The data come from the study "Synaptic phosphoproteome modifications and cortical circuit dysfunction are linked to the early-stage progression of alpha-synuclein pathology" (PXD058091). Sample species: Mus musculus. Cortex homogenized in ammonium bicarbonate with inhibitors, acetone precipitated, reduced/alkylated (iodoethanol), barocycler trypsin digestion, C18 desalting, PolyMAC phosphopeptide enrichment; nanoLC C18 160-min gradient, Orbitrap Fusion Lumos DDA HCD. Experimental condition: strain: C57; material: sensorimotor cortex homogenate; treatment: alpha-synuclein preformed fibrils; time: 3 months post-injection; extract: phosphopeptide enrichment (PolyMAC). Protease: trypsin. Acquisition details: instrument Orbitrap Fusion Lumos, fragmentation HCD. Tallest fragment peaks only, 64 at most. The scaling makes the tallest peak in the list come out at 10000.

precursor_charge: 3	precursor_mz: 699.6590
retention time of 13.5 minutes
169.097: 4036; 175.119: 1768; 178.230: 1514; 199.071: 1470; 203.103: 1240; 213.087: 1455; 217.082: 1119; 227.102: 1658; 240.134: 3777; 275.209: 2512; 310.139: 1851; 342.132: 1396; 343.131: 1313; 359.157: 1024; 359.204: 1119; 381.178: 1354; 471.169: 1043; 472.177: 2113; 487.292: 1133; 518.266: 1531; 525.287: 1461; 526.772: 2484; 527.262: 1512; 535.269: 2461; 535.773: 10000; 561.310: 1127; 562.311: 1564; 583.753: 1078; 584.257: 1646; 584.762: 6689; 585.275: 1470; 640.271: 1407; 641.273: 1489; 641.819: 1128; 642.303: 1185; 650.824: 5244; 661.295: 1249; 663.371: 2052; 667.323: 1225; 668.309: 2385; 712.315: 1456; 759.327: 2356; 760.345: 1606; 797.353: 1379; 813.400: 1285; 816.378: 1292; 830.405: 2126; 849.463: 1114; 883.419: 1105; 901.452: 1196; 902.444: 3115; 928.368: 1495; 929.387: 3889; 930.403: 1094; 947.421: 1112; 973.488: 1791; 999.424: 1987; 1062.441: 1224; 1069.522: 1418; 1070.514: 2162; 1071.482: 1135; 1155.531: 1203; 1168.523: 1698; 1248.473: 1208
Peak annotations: 175.119 is y1, 518.266 is y9²⁺, 562.311 is y4, 663.371 is y5, 759.327 is b6, 849.463 is y7, 929.387 is b8-H2O, 947.421 is b8, 1062.441 is b9, 1248.473 is b11
Candidates:
1. REEQTDTSDGESVTHHIR - probable, 90%
Calculated monoisotopic mass: 2095.9519 Da; Matched intensity: 15%; Backbone bonds with an ion: 7 of 17; Species: Mus musculus